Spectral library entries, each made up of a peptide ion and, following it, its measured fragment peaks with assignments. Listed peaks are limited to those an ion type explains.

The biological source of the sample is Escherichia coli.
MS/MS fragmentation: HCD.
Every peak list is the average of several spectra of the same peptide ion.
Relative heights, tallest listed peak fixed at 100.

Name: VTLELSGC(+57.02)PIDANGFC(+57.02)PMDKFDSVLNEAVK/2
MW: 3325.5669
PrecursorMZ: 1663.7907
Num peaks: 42
244.09 17 int(NE)
246.18 19 y2
296.20 63 b3-H2O
305.09 21 int(SGC(+57.02))
314.21 17 b3
315.13 36 int(NEA)
317.22 37 y3
326.17 79 int(PID)
327.17 25 int(PID) M+1
344.18 58 int(TLE)
397.21 55 int(PIDA)
415.26 20 a4
425.24 30 b4-H2O
443.25 87 b4
446.26 36 y4
457.27 41 int(TLEL)
472.22 17 int(PMDK)
511.25 21 int(PIDAN)
538.32 22 b5-H2O
543.28 21 y5-NH3
556.34 28 b5
560.30 80 y5
625.36 20 b6-H2O
643.37 16 b6
673.39 81 y6
682.37 20 b7-H2O
772.46 26 y7
842.40 28 b8-H2O
859.49 100 y8
974.52 34 y9
1070.56 16 b10
1121.58 34 y10
1234.09 26 y22^2+
1234.59 45 y22^2+ M+1
1249.68 77 y11
1364.70 24 y12
1655.29 34 precursor-NH3^2+
1752.84 32 y15
1956.93 25 y17
2142.00 30 y19
2257.02 16 y20
2467.17 23 y22
Reliability: very high